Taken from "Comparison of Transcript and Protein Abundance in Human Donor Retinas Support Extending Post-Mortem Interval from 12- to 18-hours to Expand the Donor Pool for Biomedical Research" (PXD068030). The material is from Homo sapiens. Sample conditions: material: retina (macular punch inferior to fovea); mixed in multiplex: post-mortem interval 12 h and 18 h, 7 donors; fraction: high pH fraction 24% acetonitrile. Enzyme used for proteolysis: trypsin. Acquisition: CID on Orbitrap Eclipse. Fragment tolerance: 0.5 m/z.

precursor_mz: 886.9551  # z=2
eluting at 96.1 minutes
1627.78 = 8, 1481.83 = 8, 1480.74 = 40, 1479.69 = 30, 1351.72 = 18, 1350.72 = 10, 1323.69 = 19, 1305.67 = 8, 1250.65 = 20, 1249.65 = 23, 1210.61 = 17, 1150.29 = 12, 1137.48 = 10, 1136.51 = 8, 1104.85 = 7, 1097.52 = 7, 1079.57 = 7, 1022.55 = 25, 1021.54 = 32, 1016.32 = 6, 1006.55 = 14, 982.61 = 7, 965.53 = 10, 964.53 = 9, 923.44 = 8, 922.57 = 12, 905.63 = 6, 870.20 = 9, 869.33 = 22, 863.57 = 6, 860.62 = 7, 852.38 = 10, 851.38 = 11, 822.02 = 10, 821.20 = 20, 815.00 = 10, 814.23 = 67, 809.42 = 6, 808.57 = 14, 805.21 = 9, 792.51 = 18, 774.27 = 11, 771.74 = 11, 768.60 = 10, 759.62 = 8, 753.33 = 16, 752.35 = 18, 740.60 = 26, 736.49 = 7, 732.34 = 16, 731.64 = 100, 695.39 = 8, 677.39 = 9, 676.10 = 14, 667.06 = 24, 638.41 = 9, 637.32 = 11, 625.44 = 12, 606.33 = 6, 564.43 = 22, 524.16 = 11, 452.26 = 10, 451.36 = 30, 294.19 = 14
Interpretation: [TMTpro]-FDGALNVDLTEFQ
P(correct): 0.99
Modifications: a TMTpro tag on the N-terminus
Molecular formula: C74[13C]7H122N16[15N]2O26
Mass error: +0.2 ppm
Cleavages seen: 9 of 12
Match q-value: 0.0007
Residues the ladder does not order: D2-A4, F12-Q13
Ion assignments:
1021.54  b7
1479.69  b11
1022.55  b7 isotope
1249.65  b9
1250.65  b9 isotope
752.35  y6
294.19  y2
808.57  b5
922.57  b6
524.16  y4
851.38  y7
637.32  y5
452.26  b1
1350.72  b10
965.53  y8
677.39  b4-H2O
1136.51  b8
695.39  b4
923.44  b6 isotope
905.63  b6-NH3
809.42  b5 isotope
606.33  b3-H2O